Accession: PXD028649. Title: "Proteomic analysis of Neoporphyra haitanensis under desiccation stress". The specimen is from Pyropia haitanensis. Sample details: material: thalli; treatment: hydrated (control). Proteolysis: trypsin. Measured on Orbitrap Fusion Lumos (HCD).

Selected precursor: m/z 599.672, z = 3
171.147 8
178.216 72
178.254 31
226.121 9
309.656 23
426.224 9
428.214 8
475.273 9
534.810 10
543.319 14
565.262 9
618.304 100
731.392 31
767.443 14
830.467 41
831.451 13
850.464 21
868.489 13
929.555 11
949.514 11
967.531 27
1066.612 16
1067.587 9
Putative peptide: AEKPDLLTVVLPQSMR
Confidence: highly likely
Monoisotopic mass: 1795.9866 Da; Backbone bonds with an ion: 5 of 15; Source protein: Uncharacterized protein (I4F81_001924, A0ACC3BNE2)
Fragment ions:
* 618.304 = y5
* 309.656 = y5^2
* 731.392 = y6
* 830.467 = y7
* 767.443 = b7
* 868.489 = b8
* 967.531 = b9
* 1066.612 = b10
* 850.464 = b8-H2O
* 426.224 = b8-NH3^2
* 475.273 = b9-H2O^2
* 226.121 = internal-PQ